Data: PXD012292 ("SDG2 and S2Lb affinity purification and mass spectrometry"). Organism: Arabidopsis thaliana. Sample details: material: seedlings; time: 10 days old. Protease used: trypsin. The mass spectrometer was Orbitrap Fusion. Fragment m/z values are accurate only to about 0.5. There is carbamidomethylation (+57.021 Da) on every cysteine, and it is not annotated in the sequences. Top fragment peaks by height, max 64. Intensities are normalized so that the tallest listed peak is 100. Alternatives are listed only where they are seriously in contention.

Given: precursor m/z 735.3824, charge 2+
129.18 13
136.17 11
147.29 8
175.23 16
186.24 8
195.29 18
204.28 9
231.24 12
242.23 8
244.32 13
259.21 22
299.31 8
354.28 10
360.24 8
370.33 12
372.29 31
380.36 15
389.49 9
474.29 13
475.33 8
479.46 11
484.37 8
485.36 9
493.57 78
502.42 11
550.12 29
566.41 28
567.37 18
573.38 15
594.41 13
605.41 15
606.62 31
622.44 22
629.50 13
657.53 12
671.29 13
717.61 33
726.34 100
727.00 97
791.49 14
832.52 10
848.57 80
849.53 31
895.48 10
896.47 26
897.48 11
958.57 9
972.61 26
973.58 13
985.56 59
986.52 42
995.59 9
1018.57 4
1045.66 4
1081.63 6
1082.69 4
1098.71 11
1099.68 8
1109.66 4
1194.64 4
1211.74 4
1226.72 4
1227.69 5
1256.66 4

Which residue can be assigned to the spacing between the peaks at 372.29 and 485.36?
The gap is 113.07, which matches leucine or isoleucine (L/I), residue mass 113.08.

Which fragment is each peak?
175.23 is y1 +R, 389.49 is y3 +IT, 605.41 is y5 +SE, 791.49 is y7 +SV, 848.57 is y8 +G, 985.56 is y9 +H, 493.57 is y9²⁺, 1098.71 is y10 +L, 550.12 is y10²⁺, 1211.74 is y11 +L, 606.62 is y11²⁺, 259.21 is b2 +EE, 372.29 is b3 +L, 485.36 is b4 +L, 622.44 is b5 +H, 1194.64 is b11, 484.37 is y9-H2O²⁺, 354.28 is b3-H2O, 231.24 is a2, 594.41 is a5, 726.34 is p-H2O²⁺, 849.53 is y8 isotope, 986.52 is y9 isotope, 1099.68 is y10 isotope

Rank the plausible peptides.
EELLHGSVSEITR
Assignment confidence: secure, 99%